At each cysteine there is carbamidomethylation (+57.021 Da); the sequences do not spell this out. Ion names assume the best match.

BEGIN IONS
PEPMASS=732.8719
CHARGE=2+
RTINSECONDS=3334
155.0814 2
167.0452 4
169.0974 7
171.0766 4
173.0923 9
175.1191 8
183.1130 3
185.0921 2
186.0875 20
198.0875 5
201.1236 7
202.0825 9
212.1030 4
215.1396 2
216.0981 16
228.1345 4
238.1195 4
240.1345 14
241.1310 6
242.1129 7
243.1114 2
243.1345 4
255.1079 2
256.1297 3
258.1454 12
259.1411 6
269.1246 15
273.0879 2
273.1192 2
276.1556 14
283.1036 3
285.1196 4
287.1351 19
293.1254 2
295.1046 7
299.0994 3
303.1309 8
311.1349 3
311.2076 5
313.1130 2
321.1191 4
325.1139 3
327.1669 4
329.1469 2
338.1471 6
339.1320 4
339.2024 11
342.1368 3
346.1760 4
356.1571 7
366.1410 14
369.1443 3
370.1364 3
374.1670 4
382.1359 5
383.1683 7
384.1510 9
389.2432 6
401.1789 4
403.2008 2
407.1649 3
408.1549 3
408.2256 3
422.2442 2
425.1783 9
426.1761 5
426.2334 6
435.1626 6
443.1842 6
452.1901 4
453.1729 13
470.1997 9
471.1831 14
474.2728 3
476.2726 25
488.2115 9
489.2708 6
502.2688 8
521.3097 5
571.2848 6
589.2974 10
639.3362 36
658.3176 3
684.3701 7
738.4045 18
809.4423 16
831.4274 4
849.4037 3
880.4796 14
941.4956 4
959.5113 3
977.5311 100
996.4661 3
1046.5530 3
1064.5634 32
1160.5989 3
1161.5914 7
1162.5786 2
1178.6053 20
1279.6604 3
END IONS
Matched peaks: 276.1556 = y2 +EK; 389.2432 = y3 +I; 476.2726 = y4 +S; 639.3362 = y5 +Y; 738.4045 = y6 +V; 809.4423 = y7 +A; 880.4796 = y8 +A; 977.5311 = y9 +P; 489.2708 = y9++; 1064.5634 = y10 +S; 1178.6053 = y11 +N; 1279.6604 = y12 +T; 186.0875 = b3 +GGA; 287.1351 = b4 +T; 401.1789 = b5 +N; 488.2115 = b6 +S; 258.1454 = y2-H2O; 1046.5530 = y10-H2O; 1160.5989 = y11-H2O; 1161.5914 = y11-NH3; 269.1246 = b4-H2O; 383.1683 = b5-H2O; 384.1510 = b5-NH3; 470.1997 = b6-H2O; 471.1831 = b6-NH3; 259.1411 = a4; 155.0814 = int. AT-H2O; 169.0974 = int. PA; 173.0923 = int. AT; 183.1130 = int. SI-H2O; 185.0921 = int. SP; 198.0875 = int. TN-H2O; 201.1236 = int. SI; 202.0825 = int. NS; 215.1396 = int. IE-CO; 216.0981 = int. TN; 238.1195 = int. SPA-H2O; 240.1345 = int. PAA; 243.1345 = int. IE; 256.1297 = int. SPA; 285.1196 = int. TNS-H2O; 303.1309 = int. TNS; 327.1669 = int. SPAA; 339.2024 = int. PAAV; 374.1670 = int. ATNS; 502.2688 = int. PAAVY; 589.2974 = int. PAAVYS
Sequences that fit: {"GGATNSPAAVYSIEK": "confident, 99%"}
Precursor mass error: +2.5 ppm; Bond coverage: 11 of 14; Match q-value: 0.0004

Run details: The proteins underwent trypsin digestion. Data were collected on Q Exactive.